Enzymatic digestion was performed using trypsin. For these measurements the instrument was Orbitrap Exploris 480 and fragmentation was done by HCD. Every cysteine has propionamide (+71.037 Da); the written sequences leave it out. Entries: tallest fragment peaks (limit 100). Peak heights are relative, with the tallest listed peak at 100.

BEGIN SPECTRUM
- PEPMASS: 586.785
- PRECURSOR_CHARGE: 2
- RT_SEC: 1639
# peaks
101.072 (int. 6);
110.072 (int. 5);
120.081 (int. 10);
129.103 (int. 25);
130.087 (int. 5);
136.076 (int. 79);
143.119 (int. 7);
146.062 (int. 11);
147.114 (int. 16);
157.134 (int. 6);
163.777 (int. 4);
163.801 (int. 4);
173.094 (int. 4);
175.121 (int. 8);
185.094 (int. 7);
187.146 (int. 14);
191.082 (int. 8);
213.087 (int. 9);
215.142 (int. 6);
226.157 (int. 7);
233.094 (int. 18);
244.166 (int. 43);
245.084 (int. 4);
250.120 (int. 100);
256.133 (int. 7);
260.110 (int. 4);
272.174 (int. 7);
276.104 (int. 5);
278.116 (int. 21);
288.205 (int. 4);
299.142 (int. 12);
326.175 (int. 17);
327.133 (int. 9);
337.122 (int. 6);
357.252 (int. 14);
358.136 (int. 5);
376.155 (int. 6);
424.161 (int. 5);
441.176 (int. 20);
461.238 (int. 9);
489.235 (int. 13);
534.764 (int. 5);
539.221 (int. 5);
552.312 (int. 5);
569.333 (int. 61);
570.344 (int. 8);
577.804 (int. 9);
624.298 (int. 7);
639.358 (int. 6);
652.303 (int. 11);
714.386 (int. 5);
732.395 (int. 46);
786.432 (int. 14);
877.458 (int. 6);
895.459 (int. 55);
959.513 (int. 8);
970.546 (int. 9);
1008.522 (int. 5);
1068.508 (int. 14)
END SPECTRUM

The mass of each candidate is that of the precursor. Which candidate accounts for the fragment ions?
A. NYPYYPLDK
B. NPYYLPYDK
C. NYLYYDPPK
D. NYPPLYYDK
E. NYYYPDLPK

Candidate E.

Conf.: firm, 99%
Peak assignments:
mz,ion
147.114,y1+
244.166,y2+
357.252,y3+
569.333,y5+
732.395,y6+
895.459,y7+
278.116,b2+
441.176,b3+
129.103,y1-H2O+
130.087,y1-NH3+
226.157,y2-H2O+
714.386,y6-H2O+
877.458,y7-H2O+
250.120,a2+
185.094,int. PD-CO
213.087,int. PD
299.142,int. YY-CO
326.175,int. PDL
327.133,int. YY
376.155,int. YPD
489.235,int. YPDL
136.076,immonium Y